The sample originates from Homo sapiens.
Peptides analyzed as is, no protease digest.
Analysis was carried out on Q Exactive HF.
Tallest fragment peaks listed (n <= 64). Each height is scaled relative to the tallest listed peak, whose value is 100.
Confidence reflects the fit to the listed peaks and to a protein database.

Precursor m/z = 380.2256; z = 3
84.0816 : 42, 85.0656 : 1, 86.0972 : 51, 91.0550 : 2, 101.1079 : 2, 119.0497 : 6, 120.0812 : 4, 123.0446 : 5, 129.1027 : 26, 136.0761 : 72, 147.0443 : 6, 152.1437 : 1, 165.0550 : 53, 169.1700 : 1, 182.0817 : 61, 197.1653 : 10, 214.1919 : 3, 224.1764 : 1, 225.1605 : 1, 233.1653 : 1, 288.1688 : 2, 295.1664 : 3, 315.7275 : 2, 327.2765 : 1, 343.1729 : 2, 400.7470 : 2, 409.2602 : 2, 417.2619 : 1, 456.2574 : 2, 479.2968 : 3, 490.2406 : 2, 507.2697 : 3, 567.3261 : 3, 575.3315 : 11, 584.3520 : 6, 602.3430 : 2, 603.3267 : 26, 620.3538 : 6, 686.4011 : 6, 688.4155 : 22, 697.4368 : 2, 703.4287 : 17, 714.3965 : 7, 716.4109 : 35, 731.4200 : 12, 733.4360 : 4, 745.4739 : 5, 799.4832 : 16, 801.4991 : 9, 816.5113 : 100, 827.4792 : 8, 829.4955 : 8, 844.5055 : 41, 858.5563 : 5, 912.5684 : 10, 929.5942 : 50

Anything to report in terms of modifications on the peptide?
None to report.

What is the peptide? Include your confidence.
ARDFILKLY, 0.99

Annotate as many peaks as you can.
[(84.0816, "imm. K-NH3"), (86.0972, "imm. L/I"), (101.1079, "imm. K"), (120.0812, "imm. F"), (136.0761, "imm. Y"), (182.0817, "y1"), (295.1664, "y2"), (343.1729, "b3"), (479.2968, "b8++"), (490.2406, "b4"), (575.3315, "a5"), (603.3267, "b5"), (688.4155, "a6"), (716.4109, "b6"), (816.5113, "a7"), (827.4792, "b7-NH3"), (844.5055, "b7")]